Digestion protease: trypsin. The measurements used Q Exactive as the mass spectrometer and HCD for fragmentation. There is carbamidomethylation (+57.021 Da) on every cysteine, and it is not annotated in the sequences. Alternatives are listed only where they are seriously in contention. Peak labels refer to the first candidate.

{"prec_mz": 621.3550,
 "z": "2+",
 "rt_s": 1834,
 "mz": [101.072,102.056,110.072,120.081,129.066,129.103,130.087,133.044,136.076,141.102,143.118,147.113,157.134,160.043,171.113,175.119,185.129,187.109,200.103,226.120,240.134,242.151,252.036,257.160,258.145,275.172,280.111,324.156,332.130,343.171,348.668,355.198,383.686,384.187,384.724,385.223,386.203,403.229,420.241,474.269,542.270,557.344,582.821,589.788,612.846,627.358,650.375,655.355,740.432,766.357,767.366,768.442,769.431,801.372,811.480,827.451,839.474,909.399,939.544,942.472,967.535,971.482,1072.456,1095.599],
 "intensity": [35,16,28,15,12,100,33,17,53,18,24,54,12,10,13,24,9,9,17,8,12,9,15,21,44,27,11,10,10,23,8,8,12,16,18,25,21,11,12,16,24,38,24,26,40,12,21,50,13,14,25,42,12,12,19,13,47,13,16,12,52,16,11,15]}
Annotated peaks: 147.113 y1; 275.172 y2; 403.229 y3; 474.269 y4; 343.171 b3; 542.270 b6; 655.355 b7; 768.442 b8; 384.724 b8^2; 839.474 b9; 420.241 b9^2; 967.535 b10; 1095.599 b11; 129.103 y1-H2O; 130.087 y1-NH3; 257.160 y2-H2O; 258.145 y2-NH3; 385.223 y3-H2O; 386.203 y3-NH3; 811.480 y8-NH3; 627.358 a7; 939.544 a10; 612.846 prec-NH3^2; 200.103 int AGA; 242.151 int GAI; 101.072 imm Q
Hits:
1) RADAGAILAQQK (confident)
Mods: none
Error: +5.4 ppm
Share of listed intensity explained: 56%
Bond coverage: 7 of 11
Observed mass: 1240.695 Da